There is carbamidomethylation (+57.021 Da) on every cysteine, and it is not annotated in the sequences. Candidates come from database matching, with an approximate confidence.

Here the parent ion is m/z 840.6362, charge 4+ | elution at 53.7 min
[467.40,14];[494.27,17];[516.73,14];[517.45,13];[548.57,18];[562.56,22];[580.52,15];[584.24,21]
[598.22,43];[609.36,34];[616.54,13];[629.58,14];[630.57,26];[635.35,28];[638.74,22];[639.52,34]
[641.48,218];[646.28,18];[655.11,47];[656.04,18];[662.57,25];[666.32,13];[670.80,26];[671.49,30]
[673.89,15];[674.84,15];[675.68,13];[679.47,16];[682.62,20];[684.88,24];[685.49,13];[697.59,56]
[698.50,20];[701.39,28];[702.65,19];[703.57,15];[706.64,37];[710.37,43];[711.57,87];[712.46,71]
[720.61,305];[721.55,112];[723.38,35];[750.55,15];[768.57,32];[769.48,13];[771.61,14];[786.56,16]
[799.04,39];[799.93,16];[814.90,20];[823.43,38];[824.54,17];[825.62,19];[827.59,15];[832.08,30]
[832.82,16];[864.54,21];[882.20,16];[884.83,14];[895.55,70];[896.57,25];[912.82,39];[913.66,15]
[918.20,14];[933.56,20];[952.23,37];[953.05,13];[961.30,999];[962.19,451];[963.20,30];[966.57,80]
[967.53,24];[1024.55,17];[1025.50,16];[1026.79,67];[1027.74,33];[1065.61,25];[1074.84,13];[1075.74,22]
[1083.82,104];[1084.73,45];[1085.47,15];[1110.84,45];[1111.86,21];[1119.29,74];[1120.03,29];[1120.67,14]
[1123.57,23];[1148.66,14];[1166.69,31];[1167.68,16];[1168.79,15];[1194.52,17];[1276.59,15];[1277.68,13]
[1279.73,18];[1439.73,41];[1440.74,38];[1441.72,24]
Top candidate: VHDSVYYCVANMPGAVPHTSTYSLTN[Deamidated]STMR
Chance of being right: 0.95
Mods: deamidation on N26
Calculated mass: 3358.5057 Da
Cleavages seen: 9 of 29
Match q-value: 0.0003
Species: Cutibacterium granulosum
Neutral mass: 3358.516 Da
Annotation:
y5: 609.36
y6: 710.37
y7: 823.43
y18²⁺: 961.30
y19²⁺: 1026.79
y20²⁺: 1083.82
y21²⁺: 1119.29
b6: 701.39
b7: 864.54
b9: 1123.57
b12: 1439.73
b12²⁺: 720.61
b12-H2O²⁺: 711.57
y7+i: 824.54
b12+i: 1440.74

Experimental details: The biological material was derived from Cutibacterium granulosum DSM 20700. Proteolytic enzyme: trypsin. Fragmentation was carried out by CID, with Orbitrap Fusion Lumos as the instrument. Fragment m/z values are accurate only to about 0.5.